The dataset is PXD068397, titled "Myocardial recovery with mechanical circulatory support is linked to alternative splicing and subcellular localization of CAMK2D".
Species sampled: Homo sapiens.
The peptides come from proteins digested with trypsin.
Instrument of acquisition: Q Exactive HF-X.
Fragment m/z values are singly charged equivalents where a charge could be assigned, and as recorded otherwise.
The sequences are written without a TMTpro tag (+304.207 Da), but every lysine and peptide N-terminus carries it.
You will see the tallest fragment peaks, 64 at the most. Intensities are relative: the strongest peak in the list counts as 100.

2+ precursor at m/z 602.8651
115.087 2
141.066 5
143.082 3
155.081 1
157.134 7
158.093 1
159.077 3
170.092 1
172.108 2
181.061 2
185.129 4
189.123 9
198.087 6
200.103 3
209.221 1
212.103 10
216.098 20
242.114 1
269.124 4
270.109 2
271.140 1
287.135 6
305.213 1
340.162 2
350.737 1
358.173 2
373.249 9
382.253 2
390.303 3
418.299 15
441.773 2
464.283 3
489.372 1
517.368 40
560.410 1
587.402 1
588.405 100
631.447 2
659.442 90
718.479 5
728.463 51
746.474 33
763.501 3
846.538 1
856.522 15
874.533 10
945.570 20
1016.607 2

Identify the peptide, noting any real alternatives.
LVAASQAALG (firm)

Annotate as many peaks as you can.
int. AA-CO 115.087, int. AS-H2O 141.066, int. AA 143.082, int. AL-CO 157.134, int. AS 159.077, int. QA-CO 172.108, int. AL 185.129, y2 189.123, int. SQ-H2O 198.087, int. QA 200.103, int. SQ 216.098, int. ASQ-H2O 269.124, int. QAA 271.140, int. ASQ 287.135, tag ion 305.213, int. AASQ 358.173, a1 390.303, b1 418.299, a2 489.372, b2 517.368, a3 560.410, b3 588.405, a4 631.447, b4 659.442, a5 718.479, b5-H2O 728.463, b5 746.474, a6 846.538, b6-H2O 856.522, b6 874.533, b7 945.570, b8 1016.607

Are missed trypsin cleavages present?
No, none.